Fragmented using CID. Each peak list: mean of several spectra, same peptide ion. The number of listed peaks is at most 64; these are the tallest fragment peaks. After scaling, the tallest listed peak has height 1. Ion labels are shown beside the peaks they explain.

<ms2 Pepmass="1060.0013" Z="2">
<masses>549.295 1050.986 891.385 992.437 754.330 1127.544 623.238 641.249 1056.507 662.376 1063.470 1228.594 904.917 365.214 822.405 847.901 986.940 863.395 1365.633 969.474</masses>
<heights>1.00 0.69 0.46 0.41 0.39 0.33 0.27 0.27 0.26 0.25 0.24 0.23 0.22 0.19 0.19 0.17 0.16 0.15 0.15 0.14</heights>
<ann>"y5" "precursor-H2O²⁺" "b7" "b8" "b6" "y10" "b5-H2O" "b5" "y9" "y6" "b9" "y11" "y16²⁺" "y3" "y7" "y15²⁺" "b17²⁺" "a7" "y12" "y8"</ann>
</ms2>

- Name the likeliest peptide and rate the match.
  FYNSEIHTASFC(cam)LPSFAK
ID confidence: very strong, 99%
Could also be: n/a

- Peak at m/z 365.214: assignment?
  Peak at m/z 365.214, assigned y3: the last 3 residues (FAK), charge 1+.

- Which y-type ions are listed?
  y3, y5, y6, y7, y8, y9, y10, y11, y12, y15 and y16.

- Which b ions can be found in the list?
  b5, b6, b7, b8, b9 and b17.